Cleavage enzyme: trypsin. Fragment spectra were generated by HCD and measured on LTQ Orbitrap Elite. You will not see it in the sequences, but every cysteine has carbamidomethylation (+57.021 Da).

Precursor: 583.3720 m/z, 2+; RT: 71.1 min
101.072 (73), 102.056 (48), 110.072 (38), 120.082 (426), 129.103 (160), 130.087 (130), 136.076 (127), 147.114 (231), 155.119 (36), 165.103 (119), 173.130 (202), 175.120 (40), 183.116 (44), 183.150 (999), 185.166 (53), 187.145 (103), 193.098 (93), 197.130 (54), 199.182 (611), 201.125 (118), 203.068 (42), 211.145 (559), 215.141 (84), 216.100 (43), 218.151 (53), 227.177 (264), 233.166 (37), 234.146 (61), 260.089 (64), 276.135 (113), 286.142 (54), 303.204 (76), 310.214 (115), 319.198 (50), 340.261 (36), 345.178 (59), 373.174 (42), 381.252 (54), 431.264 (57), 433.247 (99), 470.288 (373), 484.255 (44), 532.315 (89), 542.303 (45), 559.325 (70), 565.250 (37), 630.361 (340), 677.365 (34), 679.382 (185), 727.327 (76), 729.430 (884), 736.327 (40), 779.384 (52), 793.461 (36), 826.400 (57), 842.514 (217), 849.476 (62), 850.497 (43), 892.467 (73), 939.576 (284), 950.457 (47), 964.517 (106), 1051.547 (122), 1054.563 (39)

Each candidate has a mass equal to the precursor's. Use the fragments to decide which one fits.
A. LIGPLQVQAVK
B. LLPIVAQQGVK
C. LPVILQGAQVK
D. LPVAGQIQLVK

B, LLPIVAQQGVK. Count the b and y ions that match: 5 for A, 10 for B, 4 for C and 4 for D.

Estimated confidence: confident, 99%
Annotated peaks:
y1: 147.11
y3: 303.20
y4: 431.26
y5: 559.33
y6: 630.36
y7: 729.43
y8: 842.51
y9: 939.58
y9++: 470.29
b2: 227.18
y1-H2O: 129.10
y1-NH3: 130.09
a2: 199.18
internal-PIV: 310.21
internal-PIVA: 381.25
Imm-Q: 101.07
Probable second peptide in the scan: LSDGLFVNTAK/2 at m/z 582.82, with b2 201.13, y2 218.15, y3 319.20, b4 373.17, y5 532.32, y6 679.38, y9 964.52, y10 1051.55